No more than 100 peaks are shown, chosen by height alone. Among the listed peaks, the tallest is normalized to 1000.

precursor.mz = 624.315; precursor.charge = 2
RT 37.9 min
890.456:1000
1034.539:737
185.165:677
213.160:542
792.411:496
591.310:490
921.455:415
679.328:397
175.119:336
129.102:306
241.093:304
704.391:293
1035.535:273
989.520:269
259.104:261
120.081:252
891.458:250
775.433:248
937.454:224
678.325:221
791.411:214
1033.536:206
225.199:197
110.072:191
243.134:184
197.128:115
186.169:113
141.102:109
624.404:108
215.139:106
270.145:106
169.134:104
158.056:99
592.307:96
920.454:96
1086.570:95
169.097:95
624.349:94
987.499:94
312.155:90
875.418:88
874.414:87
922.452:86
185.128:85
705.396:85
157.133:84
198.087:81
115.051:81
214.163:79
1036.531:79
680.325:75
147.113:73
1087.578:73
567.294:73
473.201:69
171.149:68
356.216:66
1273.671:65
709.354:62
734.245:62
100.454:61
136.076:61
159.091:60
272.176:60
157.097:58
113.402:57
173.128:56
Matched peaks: 175.12 = y1 +R, 591.31 = y5, 704.39 = y6 +I, 775.43 = y7 +A, 890.46 = y8 +D, 989.52 = y9 +V, 158.06 = b1 +(+43.01)-N, 259.10 = b2 +T, 473.20 = b4 +VD, 241.09 = b2-H2O, 592.31 = y5+i, 705.40 = y6+i, 891.46 = y8+i
Assignment: (+43.01)-NTVDAISESLR
How sure: good, 85%
Competing matches: none close
Mods: carbamylation on the N-terminus | Elemental formula: C50H86N16O21 | Calculated mass: 1246.6153 Da | Source protein: Polycystin-2 (Pkd2, O35245) | Protein's organism: Mus musculus | Neutral mass: 1246.615 Da | Order taken from the database: S7-L10

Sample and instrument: Species: Mus musculus. For digestion, trypsin was used. Fragment ions were generated by HCD.